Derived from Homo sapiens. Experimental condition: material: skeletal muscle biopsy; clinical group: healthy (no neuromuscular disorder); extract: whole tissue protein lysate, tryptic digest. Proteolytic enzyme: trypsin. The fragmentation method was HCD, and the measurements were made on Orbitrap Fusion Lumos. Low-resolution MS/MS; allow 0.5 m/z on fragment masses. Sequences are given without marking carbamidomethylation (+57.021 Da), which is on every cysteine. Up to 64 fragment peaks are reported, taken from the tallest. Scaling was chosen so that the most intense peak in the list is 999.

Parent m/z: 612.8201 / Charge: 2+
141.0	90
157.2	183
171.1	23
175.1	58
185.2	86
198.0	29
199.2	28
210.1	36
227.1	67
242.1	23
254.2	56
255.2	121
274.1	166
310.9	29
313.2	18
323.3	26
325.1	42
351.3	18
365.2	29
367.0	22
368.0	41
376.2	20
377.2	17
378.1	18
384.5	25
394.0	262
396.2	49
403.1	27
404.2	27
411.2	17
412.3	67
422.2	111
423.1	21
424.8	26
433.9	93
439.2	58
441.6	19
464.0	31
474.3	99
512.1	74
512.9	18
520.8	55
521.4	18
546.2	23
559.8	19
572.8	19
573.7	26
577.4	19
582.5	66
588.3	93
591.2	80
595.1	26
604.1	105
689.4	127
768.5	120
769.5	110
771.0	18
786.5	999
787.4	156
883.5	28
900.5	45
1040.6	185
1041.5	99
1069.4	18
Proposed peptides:
* ALGT(-18.01)NPTNAEVR	strong, 90%
PTMs: dehydration on T4
Precursor mass error: -0.2 ppm
Backbone bonds with an ion: 10 of 11
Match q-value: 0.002
Taxon: Homo sapiens
Neutral mass: 1223.626 Da
Order taken from the database: A1-L2
Peak assignments: 786.5 = y(7), 394.0 = y(7)(2+), 1040.6 = y(10), 157.2 = a(2), 274.1 = y(2), 787.4 = y(7) M+1, 689.4 = y(6), 422.2 = b(5)-NH3, 604.1 = precursor-H2O(2+), 1041.5 = y(10) M+1, 474.3 = y(4), 588.3 = y(5), 185.2 = b(2), 439.2 = b(5), 175.1 = y(1), 520.8 = y(10)(2+), 900.5 = y(8), 325.1 = b(4), 883.5 = y(8)-NH3, 403.1 = y(3), 242.1 = b(3), 423.1 = b(5)-NH3 M+1